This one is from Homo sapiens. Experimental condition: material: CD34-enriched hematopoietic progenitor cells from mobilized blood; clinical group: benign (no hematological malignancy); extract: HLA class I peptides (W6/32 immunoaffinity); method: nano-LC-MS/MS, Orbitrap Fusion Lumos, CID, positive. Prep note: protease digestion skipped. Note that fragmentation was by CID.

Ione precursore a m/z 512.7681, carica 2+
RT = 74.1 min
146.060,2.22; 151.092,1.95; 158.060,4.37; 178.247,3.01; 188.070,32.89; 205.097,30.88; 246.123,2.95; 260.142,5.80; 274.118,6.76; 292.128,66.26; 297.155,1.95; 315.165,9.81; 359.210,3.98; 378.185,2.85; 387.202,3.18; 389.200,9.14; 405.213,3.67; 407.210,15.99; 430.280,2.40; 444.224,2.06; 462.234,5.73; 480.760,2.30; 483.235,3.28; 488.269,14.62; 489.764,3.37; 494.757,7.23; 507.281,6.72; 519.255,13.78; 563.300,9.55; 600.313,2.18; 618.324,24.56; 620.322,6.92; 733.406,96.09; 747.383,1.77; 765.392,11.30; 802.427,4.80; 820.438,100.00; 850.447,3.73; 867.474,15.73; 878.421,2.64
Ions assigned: 205.10 -> y1+ +W, 292.13 -> y2+ +S, 405.21 -> y3+ +L, 462.23 -> y4+ +G, 519.26 -> y5+ +G, 618.32 -> y6+ +V, 765.39 -> y7+ +F, 260.14 -> b2+ +KM, 407.21 -> b3+ +F, 563.30 -> b5+ +VG, 620.32 -> b6+ +G, 733.41 -> b7+ +L, 820.44 -> b8+ +S, 274.12 -> y2-H2O+, 387.20 -> y3-H2O+, 444.22 -> y4-H2O+, 600.31 -> y6-H2O+, 747.38 -> y7-H2O+, 878.42 -> y8-H2O+, 389.20 -> b3-H2O+, 488.27 -> b4-H2O+, 802.43 -> b8-H2O+, 315.17 -> int. GGLS, 378.19 -> int. MFV
Suggested sequence: KMFVGGLSW
Reliability: 99%
Modifications: none
Elemental formula: C49H73N11O11S
Theoretical neutral mass: 1023.5212 Da
Error: +0.5 ppm
Backbone bonds with an ion: 7 of 8
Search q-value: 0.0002
Taxon: Homo sapiens
Measured neutral mass: 1023.522 Da